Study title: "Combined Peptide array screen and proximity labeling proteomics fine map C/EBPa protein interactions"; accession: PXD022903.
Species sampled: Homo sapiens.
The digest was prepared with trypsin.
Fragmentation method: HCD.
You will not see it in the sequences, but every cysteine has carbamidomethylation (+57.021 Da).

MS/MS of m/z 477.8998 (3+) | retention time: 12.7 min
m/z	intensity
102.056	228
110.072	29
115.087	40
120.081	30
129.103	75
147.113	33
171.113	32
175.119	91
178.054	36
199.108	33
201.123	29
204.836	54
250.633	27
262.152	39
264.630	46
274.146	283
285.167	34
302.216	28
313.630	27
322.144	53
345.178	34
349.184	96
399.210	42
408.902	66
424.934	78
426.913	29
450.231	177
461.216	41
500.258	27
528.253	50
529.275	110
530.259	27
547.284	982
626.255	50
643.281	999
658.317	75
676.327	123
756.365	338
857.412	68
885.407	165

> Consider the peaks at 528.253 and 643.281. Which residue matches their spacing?
Subtraction gives 115.028, which matches the residue mass of aspartate (D) (115.027).

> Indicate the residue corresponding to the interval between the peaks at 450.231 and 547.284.
They sit 97.053 apart, and that matches proline (P) (residue mass 97.053).

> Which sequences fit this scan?
RQNEDIEPTSSR
Reliability: very strong

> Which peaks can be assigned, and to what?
[(175.119, "y1+"), (262.152, "y2+"), (349.184, "y3+"), (450.231, "y4+"), (547.284, "y5+"), (274.146, "y5++"), (676.327, "y6+"), (285.167, "b2+"), (399.210, "b3+"), (528.253, "b4+"), (264.630, "b4++"), (643.281, "b5+"), (322.144, "b5++"), (756.365, "b6+"), (885.407, "b7+"), (529.275, "y5-H2O+"), (530.259, "y5-NH3+"), (658.317, "y6-H2O+"), (626.255, "b5-NH3+"), (313.630, "b5-NH3++"), (500.258, "a4+"), (857.412, "a7+"), (171.113, "int(PT-CO)"), (199.108, "int(PT)"), (102.056, "Imm-E")]